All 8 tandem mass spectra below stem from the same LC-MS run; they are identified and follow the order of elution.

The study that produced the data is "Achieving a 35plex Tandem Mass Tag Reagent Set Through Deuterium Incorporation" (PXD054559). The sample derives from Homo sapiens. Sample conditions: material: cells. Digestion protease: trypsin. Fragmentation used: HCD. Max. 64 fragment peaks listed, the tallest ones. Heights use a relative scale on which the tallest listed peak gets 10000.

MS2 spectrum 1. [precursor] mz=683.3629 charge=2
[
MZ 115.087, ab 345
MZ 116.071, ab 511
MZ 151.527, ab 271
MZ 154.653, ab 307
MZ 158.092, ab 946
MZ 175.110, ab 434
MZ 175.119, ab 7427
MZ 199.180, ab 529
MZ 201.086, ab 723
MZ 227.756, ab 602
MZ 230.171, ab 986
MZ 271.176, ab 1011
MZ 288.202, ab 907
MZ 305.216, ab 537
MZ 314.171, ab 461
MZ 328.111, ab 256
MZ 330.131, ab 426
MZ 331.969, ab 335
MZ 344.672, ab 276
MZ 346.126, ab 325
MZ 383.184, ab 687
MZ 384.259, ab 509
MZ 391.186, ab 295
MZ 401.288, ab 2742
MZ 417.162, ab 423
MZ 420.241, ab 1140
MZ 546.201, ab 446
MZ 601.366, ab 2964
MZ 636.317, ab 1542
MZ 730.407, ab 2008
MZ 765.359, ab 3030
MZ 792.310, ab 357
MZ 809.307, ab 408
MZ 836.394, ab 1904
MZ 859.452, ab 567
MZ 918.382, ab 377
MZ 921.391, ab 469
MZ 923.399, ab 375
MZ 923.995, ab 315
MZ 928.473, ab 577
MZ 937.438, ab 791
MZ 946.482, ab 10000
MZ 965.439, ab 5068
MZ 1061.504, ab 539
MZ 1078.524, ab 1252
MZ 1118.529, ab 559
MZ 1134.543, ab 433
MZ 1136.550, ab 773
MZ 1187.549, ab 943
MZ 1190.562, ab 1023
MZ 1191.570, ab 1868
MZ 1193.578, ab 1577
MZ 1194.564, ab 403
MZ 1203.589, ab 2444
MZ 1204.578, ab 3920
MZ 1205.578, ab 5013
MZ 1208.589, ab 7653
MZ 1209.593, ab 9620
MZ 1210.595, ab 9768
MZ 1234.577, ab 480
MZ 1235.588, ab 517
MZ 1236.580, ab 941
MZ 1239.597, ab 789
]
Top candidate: [TMTpro]-DSEEAEIIR - 99%
Formula: C51[13C]7H97N13[15N]2O22 | Monoisotopic mass: 1364.7108 Da | Precursor error: +0.3 ppm
Ions assigned: 175.119 y1+ | 288.202 y2+ | 401.288 y3+ | 601.366 y5+ | 730.407 y6+ | 859.452 y7+ | 946.482 y8+ | 420.241 b1+ | 636.317 b3+ | 765.359 b4+ | 836.394 b5+ | 965.439 b6+ | 1078.524 b7+ | 158.092 y1-NH3+ | 271.176 y2-NH3+ | 384.259 y3-NH3+ | 928.473 y8-H2O+ | 937.438 a6+ | 201.086 int(EA) | 314.171 int(AEI) | 330.131 int(EEA) | 346.126 int(SEE) | 417.162 int(SEEA) | 305.216 intact tag

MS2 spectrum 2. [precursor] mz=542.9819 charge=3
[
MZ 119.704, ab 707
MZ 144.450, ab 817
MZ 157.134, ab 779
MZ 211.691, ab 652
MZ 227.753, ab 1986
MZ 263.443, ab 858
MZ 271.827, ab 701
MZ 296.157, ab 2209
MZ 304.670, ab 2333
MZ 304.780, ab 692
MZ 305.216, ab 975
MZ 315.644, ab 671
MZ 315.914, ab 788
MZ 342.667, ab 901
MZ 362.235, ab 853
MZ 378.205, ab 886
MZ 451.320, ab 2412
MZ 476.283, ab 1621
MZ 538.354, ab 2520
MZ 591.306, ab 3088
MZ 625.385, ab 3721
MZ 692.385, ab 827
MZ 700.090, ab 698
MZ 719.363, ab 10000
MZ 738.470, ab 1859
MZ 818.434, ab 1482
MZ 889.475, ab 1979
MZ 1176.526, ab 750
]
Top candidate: [TMTpro]-GNDQVAISSK[TMTpro] - 99%
Formula: C57[13C]14H121N15[15N]4O23 | Monoisotopic mass: 1625.9234 Da | Precursor error: +0.3 ppm
Ions assigned: 451.320 y1+ | 538.354 y2+ | 625.385 y3+ | 738.470 y4+ | 362.235 b1+ | 476.283 b2+ | 591.306 b3+ | 719.363 b4+ | 818.434 b5+ | 889.475 b6+ | 305.216 intact tag

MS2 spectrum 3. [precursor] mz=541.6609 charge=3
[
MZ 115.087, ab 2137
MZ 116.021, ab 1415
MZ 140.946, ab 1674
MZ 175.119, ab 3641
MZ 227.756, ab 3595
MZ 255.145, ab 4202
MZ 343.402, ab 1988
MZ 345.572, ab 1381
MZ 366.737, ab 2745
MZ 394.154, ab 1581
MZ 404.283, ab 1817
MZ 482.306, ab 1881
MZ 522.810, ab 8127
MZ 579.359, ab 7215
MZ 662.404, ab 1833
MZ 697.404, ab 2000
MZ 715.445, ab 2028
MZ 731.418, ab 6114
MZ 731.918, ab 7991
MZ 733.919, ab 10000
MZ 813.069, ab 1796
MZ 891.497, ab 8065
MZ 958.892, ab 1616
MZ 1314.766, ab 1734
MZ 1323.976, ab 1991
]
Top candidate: [TMTpro]-VTARPSQPPLPR - 90%
Formula: C66[13C]7H124N20[15N]2O19 | Monoisotopic mass: 1621.9589 Da | Precursor error: +1.2 ppm
Ions assigned: 175.119 y1+ | 482.306 y4+ | 579.359 y5+ | 891.497 y8+ | 404.283 b1+ | 366.737 b4++ | 522.810 b7++ | 255.145 y2-NH3+ | 715.445 b4-NH3+

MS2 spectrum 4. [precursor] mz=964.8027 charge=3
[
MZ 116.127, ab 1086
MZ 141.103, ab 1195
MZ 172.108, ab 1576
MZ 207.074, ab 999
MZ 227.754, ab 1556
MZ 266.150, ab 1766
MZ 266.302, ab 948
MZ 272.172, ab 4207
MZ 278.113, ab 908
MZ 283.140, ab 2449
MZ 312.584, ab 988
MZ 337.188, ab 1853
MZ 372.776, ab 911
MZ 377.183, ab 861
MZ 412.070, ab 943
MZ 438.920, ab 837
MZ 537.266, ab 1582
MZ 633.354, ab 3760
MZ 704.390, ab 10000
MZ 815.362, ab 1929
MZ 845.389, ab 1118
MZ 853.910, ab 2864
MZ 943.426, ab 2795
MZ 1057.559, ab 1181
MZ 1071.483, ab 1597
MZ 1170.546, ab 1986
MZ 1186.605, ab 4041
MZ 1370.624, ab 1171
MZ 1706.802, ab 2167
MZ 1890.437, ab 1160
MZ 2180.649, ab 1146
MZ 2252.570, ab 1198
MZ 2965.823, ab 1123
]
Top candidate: [TMTpro]-AQEAPGQAEPPAAAEVQGAGNENEPR - 90%
Formula: C114[13C]7H191N35[15N]2O45 | Monoisotopic mass: 2891.3970 Da | Precursor error: -3.7 ppm
Ions assigned: 272.172 y2+ | 815.362 y7+ | 943.426 y9+ | 1071.483 y10+ | 1170.546 y11+ | 1370.624 y13+ | 1706.802 y17+ | 853.910 y17++ | 633.354 b3+ | 704.390 b4+ | 1057.559 b8+ | 1186.605 b9+ | 845.389 y17-NH3++ | 266.150 int(PPA) | 283.140 int(PGQ) | 337.188 int(PPAA) | 537.266 int(PPAAAE)

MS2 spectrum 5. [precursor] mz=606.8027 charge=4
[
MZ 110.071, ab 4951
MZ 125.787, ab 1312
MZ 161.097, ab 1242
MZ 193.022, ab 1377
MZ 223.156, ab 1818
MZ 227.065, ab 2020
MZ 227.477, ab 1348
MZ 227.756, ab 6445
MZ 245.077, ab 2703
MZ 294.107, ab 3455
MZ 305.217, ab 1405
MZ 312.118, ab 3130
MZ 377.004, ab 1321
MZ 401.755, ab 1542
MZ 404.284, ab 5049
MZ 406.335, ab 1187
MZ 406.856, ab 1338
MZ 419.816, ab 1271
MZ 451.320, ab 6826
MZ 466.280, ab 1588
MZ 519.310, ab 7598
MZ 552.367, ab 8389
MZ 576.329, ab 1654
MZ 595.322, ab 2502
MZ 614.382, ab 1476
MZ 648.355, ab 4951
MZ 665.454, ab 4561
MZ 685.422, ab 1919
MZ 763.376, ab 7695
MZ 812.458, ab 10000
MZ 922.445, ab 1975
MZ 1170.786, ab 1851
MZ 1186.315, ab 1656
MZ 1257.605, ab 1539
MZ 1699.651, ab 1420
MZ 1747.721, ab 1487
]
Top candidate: [TMTpro]-VDEDEDDLEEEHITK[TMTpro] - 99%
Formula: C90[13C]14H164N20[15N]4O41 | Monoisotopic mass: 2423.1837 Da | Precursor error: -0.8 ppm
Ions assigned: 451.320 y1+ | 552.367 y2+ | 665.454 y3+ | 401.755 y4++ | 466.280 y5++ | 595.322 y7++ | 404.284 b1+ | 519.310 b2+ | 648.355 b3+ | 763.376 b4+ | 227.065 int(DE-H2O) | 245.077 int(DE) | 110.071 immonium H | 305.217 intact tag

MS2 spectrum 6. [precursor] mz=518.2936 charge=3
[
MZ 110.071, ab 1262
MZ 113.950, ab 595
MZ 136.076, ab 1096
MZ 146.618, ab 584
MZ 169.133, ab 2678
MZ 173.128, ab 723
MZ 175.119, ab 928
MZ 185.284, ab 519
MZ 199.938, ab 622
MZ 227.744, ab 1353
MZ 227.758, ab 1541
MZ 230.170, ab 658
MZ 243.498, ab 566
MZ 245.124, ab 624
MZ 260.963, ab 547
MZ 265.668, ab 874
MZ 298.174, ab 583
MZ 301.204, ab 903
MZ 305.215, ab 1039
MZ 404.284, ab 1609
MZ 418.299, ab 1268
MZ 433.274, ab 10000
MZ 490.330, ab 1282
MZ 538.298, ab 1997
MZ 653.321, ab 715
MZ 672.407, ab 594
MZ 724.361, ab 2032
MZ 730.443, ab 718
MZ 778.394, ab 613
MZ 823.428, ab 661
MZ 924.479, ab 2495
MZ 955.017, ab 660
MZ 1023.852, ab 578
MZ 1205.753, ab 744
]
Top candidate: [TMTpro]-QPVTVADYISR - 99%
Formula: C63[13C]7H114N16[15N]2O21 | Monoisotopic mass: 1551.8581 Da | Precursor error: +0.5 ppm
Ions assigned: 175.119 y1+ | 538.298 y4+ | 653.321 y5+ | 724.361 y6+ | 823.428 y7+ | 924.479 y8+ | 433.274 b1+ | 730.443 b4+ | 245.124 y2-NH3+ | 298.174 int(PVT) | 136.076 immonium Y | 305.215 intact tag

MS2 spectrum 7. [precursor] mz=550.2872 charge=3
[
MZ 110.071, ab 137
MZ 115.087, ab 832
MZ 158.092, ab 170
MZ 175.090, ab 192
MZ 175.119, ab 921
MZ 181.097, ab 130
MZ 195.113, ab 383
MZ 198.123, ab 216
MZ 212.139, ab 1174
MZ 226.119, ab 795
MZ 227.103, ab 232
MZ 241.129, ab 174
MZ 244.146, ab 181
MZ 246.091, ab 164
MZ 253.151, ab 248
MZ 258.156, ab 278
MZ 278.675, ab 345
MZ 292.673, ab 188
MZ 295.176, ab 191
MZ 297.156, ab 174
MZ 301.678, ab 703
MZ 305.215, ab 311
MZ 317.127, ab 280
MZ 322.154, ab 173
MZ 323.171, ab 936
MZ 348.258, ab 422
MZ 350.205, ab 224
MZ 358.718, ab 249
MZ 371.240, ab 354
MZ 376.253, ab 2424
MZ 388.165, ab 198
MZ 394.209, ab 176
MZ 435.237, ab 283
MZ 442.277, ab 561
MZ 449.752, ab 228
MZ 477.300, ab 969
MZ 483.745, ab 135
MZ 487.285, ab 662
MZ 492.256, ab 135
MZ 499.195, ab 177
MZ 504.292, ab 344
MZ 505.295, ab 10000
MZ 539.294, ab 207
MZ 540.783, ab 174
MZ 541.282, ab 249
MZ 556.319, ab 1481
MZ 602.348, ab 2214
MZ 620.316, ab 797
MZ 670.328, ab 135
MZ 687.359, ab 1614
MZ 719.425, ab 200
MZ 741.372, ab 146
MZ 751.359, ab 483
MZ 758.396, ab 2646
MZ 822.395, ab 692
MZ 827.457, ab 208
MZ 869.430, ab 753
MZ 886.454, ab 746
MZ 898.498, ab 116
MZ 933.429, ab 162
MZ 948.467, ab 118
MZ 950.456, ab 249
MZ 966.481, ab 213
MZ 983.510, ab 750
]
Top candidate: [TMTpro]-AEPPQAMNALM[Oxidation]R - 99%
Formula: C63[13C]7H118N18[15N]2O21S2 | Monoisotopic mass: 1647.8397 Da | Precursor error: +0.0 ppm
Ions assigned: 175.119 y1+ | 322.154 y2+ | 435.237 y3+ | 620.316 y5+ | 751.359 y6+ | 822.395 y7+ | 950.456 y8+ | 376.253 b1+ | 505.295 b2+ | 602.348 b3+ | 827.457 b5+ | 898.498 b6+ | 158.092 y1-NH3+ | 258.156 y2-CH4SO+ | 371.240 y3-CH4SO+ | 442.277 y4-CH4SO+ | 556.319 y5-CH4SO+ | 687.359 y6-CH4SO+ | 758.396 y7-CH4SO+ | 886.454 y8-CH4SO+ | 933.429 y8-NH3+ | 983.510 y9-CH4SO+ | 487.285 b2-H2O+ | 348.258 a1+ | 477.300 a2+ | 195.113 int(PP) | 198.123 int(PQ-CO) | 226.119 int(PQ) | 227.103 int(EP) | 246.091 int(MN) | 297.156 int(PQA) | 317.127 int(AMN) | 323.171 int(PPQ) | 388.165 int(AMNA) | 394.209 int(PPQA) | 305.215 intact tag

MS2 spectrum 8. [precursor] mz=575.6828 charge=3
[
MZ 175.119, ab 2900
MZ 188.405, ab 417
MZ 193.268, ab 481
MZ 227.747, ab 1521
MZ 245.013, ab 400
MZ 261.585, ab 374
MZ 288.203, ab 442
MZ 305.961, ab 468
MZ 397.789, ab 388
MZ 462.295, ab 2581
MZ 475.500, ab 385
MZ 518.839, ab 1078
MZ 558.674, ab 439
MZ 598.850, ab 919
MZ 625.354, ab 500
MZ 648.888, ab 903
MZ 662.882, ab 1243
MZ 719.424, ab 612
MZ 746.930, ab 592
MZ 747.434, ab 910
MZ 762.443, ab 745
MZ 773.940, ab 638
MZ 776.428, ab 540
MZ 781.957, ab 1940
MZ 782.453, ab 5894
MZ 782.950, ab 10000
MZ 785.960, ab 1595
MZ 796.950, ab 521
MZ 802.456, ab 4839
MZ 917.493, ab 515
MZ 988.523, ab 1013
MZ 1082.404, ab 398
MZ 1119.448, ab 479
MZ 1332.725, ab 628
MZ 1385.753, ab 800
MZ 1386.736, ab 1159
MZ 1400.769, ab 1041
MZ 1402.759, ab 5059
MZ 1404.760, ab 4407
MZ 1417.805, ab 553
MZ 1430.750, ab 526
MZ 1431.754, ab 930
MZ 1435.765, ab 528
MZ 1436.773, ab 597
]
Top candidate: [TMTpro]-K[TMTpro]ADLC[Carbamidomethyl]QLIR - 99%
Formula: C63[13C]14H135N17[15N]4O20S | Monoisotopic mass: 1724.0264 Da | Precursor error: +0.1 ppm
Ions assigned: 175.119 y1+ | 288.203 y2+ | 802.456 y6+ | 917.493 y7+ | 988.523 y8+ | 462.295 b3++ | 518.839 b4++ | 598.850 b5++ | 662.882 b6++ | 719.424 b7++